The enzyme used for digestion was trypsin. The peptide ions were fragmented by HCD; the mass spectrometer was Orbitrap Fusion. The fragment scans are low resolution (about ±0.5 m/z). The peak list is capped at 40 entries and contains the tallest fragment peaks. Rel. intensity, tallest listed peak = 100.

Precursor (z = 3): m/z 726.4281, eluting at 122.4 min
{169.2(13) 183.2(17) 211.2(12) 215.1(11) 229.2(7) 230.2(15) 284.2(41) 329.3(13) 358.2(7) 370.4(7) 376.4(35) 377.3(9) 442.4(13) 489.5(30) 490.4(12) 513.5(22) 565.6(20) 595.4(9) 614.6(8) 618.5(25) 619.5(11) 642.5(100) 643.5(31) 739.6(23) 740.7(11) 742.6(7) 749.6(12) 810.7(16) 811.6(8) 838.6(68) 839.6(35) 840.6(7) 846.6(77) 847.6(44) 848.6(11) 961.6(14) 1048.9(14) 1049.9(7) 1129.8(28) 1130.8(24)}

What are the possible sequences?
(tmt)-VLAEPVPLPADPMELK(tmt) (confidence 99%)

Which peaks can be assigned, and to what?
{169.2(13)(none) 183.2(17)(none) 211.2(12)(none) 215.1(11)(none) 229.2(7)(none) 230.2(15)(none) 284.2(41)(none) 329.3(13)(b1) 358.2(7)(y1-H2O) 370.4(7)(b5 2+) 376.4(35)(y1) 377.3(9)(y1 13C) 442.4(13)(b2) 489.5(30)(y2) 490.4(12)(y2 13C) 513.5(22)(b3) 565.6(20)(y8 2+) 595.4(9)(none) 614.6(8)(a4) 618.5(25)(y3) 619.5(11)(y3 13C) 642.5(100)(b4) 643.5(31)(b4 13C) 739.6(23)(b5) 740.7(11)(b5 13C) 742.6(7)(none) 749.6(12)(y4) 810.7(16)(a6) 811.6(8)(none) 838.6(68)(b6) 839.6(35)(b6 13C) 840.6(7)(none) 846.6(77)(y5) 847.6(44)(y5 13C) 848.6(11)(none) 961.6(14)(y6) 1048.9(14)(b8) 1049.9(7)(b8 13C) 1129.8(28)(y8) 1130.8(24)(y8 13C)}

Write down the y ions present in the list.
y1, y2, y3, y4, y5, y6 and y8.